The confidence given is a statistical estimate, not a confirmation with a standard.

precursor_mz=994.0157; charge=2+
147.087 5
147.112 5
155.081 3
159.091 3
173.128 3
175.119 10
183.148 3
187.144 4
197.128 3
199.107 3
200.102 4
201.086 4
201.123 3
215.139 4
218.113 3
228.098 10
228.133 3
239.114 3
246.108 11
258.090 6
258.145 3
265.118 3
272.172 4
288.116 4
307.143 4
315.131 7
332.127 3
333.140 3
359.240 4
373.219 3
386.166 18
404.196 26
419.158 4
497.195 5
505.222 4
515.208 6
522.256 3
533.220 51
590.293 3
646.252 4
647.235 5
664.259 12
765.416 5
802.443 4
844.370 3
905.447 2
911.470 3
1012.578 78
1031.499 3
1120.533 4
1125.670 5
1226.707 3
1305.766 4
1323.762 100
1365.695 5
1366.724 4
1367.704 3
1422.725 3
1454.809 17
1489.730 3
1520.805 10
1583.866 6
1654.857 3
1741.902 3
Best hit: (+57.02)-TSSAEMPTIPLGSAVEAIR
Est. probability: 0.70
Neutral mass: 1986.017 Da
Annotation: 175.119 [y1], 359.240 [y3], 802.443 [y8], 1012.578 [y10], 1125.670 [y11], 1226.707 [y12], 1323.762 [y13], 1454.809 [y14], 1741.902 [y17], 246.108 [b2], 333.140 [b3], 533.220 [b5], 664.259 [b6], 1305.766 [y13-H2O], 228.098 [b2-H2O], 315.131 [b3-H2O], 386.166 [b4-H2O], 515.208 [b5-H2O], 646.252 [b6-H2O], 218.113 [a2], 505.222 [a5], 187.144 [internal-TI-CO], 197.128 [internal-TI-H2O], 199.107 [internal-PT], 201.086 [internal-AE], 215.139 [internal-TI], 258.145 [internal-LGS], 288.116 [internal-SAE], 332.127 [internal-AEM], 419.158 [internal-SAEM]

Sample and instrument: Species: Mus musculus. Sample details: genotype: wild type. The proteins had been digested by trypsin. Mass spectrometer Q Exactive Plus, fragmentation HCD.